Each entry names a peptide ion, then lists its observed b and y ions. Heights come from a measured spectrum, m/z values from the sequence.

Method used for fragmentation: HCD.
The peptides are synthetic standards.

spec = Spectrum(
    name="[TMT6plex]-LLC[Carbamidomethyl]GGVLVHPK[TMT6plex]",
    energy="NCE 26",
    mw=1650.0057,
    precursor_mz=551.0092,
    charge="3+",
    peaks=[(473.328, 100, "y2"), (589.849, 49, "b9^2+"), (1041.633, 33, "b8"), (305.697, 30, "y3^2+"), (829.480, 24, "b6"), (942.564, 22, "b7"), (610.387, 21, "y3"), (730.412, 7, "b5"), (376.276, 6, "y1"), (355.232, 5, "y4^2+"), (709.456, 5, "y4"), (411.774, 4, "y5^2+"), (654.887, 3, "y10^2+"), (237.168, 2, "y2^2+"), (343.254, 2, "b1"), (822.540, 1, "y5")]
)

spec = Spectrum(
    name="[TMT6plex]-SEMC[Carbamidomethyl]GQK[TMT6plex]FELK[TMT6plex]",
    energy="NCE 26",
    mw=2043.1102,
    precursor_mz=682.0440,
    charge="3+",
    peaks=[(778.386, 100, "b9^2+"), (640.331, 64, "b7^2+"), (489.360, 55, "y2"), (799.944, 45, "y9^2+"), (376.276, 36, "y1"), (734.423, 36, "y8^2+"), (765.471, 36, "y4"), (446.245, 27, "b2"), (618.402, 27, "y3"), (713.865, 27, "b8^2+"), (834.928, 27, "b10^2+"), (864.465, 27, "y10^2+"), (317.202, 18, "b1"), (561.868, 18, "y5^2+"), (654.408, 18, "y7^2+"), (577.285, 9, "b3"), (625.897, 9, "y6^2+"), (737.316, 9, "b4")]
)

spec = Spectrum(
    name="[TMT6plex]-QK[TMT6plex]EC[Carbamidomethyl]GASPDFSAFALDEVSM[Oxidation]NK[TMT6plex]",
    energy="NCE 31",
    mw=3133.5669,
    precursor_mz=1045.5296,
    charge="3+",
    peaks=[(977.990, 100, "b14^2+"), (716.369, 87, "b9^2+"), (942.472, 79, "b13^2+"), (868.938, 77, "b12^2+"), (724.386, 51, "y4"), (833.419, 49, "b11^2+"), (1092.046, 47, "b16^2+"), (1067.524, 44, "y7"), (1156.567, 41, "b17^2+"), (789.903, 34, "b10^2+"), (1034.532, 33, "b15^2+"), (610.329, 32, "b7^2+"), (1180.608, 31, "y8"), (1251.645, 27, "y9"), (1219.651, 25, "b7"), (1206.101, 24, "b18^2+"), (952.497, 23, "y6"), (490.319, 22, "y2"), (823.455, 21, "y5"), (376.276, 16, "y1"), (1132.619, 14, "b6"), (566.813, 13, "b6^2+"), (1398.714, 13, "y10"), (637.354, 11, "y3"), (1249.617, 8, "b19^2+"), (1431.730, 6, "b9"), (422.768, 5, "b3^2+"), (1469.751, 5, "y11"), (1556.783, 5, "y12"), (844.529, 4, "b3"), (958.469, 4, "y15^2+"), (1703.851, 4, "y13"), (358.229, 3, "b1"), (590.808, 3, "y8^2+"), (699.860, 3, "y10^2+"), (1578.799, 3, "b10"), (1736.868, 3, "b12"), (120.081, 2, "immonium F"), (362.697, 2, "y4^2+"), (502.784, 2, "b4^2+"), (531.294, 2, "b5^2+"), (626.326, 2, "y9^2+"), (658.855, 2, "b8^2+"), (715.487, 2, "b2"), (1037.504, 2, "y17^2+"), (1061.581, 2, "b5"), (1323.135, 2, "b20^2+"), (1665.831, 2, "b11"), (412.231, 1, "y5^2+"), (1389.180, 1, "y21^2+"), (1883.936, 1, "b13")]
)

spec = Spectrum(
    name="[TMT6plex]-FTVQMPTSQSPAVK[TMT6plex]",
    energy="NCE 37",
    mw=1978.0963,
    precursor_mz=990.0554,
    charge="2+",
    peaks=[(705.413, 100, "b4"), (643.434, 72, "y4"), (376.276, 67, "y1"), (478.286, 52, "b2"), (577.355, 44, "b3"), (836.454, 43, "b5"), (1143.657, 37, "y9"), (377.239, 32, "b1"), (730.466, 29, "y5"), (475.344, 22, "y2"), (945.557, 9, "y7"), (1274.698, 8, "y10"), (858.525, 5, "y6"), (1034.554, 5, "b7"), (1046.604, 5, "y8"), (546.381, 4, "y3"), (1121.586, 4, "b8"), (1249.645, 4, "b9"), (1336.677, 4, "b10"), (1402.756, 3, "y11"), (572.332, 2, "y9^2+"), (933.507, 2, "b6"), (1504.767, 2, "b12"), (1602.872, 2, "y13"), (1603.835, 2, "b13"), (1501.825, 1, "y12")]
)

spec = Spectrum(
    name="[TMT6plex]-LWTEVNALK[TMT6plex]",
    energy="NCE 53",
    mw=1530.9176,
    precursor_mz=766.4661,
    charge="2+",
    peaks=[(343.254, 100, "b1"), (376.276, 33, "y1"), (529.334, 22, "b2"), (759.424, 14, "b4"), (630.381, 12, "b3"), (489.360, 9, "y2"), (560.397, 4, "y3"), (674.440, 2, "y4"), (858.492, 2, "b5"), (972.535, 2, "b6")]
)

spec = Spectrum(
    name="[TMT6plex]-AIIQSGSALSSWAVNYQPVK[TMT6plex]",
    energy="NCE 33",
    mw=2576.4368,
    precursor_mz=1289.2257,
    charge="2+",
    peaks=[(572.397, 100, "y3"), (376.276, 38, "y1"), (527.375, 32, "b3"), (414.291, 30, "b2"), (1070.641, 23, "b9"), (977.562, 21, "y6"), (655.434, 20, "b4"), (301.207, 18, "b1"), (957.557, 16, "b8"), (700.456, 12, "y4"), (742.466, 12, "b5"), (1147.667, 12, "y8"), (1157.673, 12, "b10"), (863.519, 11, "y5"), (1076.630, 11, "y7"), (886.520, 9, "b7"), (1507.811, 9, "y11"), (799.488, 7, "b6"), (1244.705, 7, "b11"), (1333.747, 7, "y9"), (1501.821, 7, "b13"), (1600.890, 7, "b14"), (1714.932, 5, "b15"), (1620.895, 4, "y12")]
)

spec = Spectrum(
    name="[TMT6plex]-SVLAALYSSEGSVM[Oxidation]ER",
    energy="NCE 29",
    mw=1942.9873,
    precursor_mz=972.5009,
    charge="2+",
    peaks=[(600.392, 100, "b4"), (784.513, 100, "b6"), (671.429, 96, "b5"), (529.355, 90, "b3"), (416.271, 86, "b2"), (1160.489, 59, "y10"), (947.576, 52, "b7"), (317.202, 44, "b1"), (175.119, 40, "y1"), (1415.647, 39, "y13"), (1344.610, 38, "y12"), (997.425, 37, "y9"), (1528.731, 34, "y14"), (694.319, 32, "y6"), (1273.573, 30, "y11"), (1034.608, 25, "b8"), (1250.683, 23, "b10"), (910.393, 20, "y8"), (1769.883, 9, "b15"), (304.162, 5, "y2"), (451.197, 5, "y3"), (637.297, 4, "y5")]
)

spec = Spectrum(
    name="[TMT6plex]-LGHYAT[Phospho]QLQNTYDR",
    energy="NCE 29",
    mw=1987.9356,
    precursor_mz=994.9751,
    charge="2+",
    peaks=[(175.119, 100, "y1"), (343.254, 69, "b1"), (1037.501, 65, "y8"), (537.335, 61, "b3"), (700.398, 47, "b4"), (771.435, 41, "b5"), (909.442, 41, "y7"), (400.276, 29, "b2"), (796.358, 27, "y6"), (668.300, 21, "y5"), (554.257, 11, "y4"), (453.209, 9, "y3"), (1814.831, 8, "b13"), (290.146, 7, "y2"), (1193.592, 7, "b8")]
)

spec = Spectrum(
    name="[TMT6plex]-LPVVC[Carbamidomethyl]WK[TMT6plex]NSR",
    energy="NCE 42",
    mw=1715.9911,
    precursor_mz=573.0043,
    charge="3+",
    peaks=[(343.254, 100, "b1"), (687.879, 64, "y9^2+"), (539.375, 27, "b3"), (175.119, 22, "y1"), (638.444, 12, "b4"), (589.819, 9, "y7^2+"), (1079.562, 7, "y6"), (440.307, 6, "b2"), (262.151, 5, "y2"), (460.269, 5, "y5^2+"), (639.353, 5, "y8^2+"), (733.452, 5, "y4"), (771.947, 5, "b9^2+"), (1178.630, 5, "y7"), (376.194, 4, "y3"), (540.285, 4, "y6^2+"), (671.409, 4, "b7^2+"), (798.474, 4, "b5"), (367.230, 3, "y4^2+"), (919.531, 3, "y5"), (1374.751, 3, "y9"), (728.431, 2, "b8^2+")]
)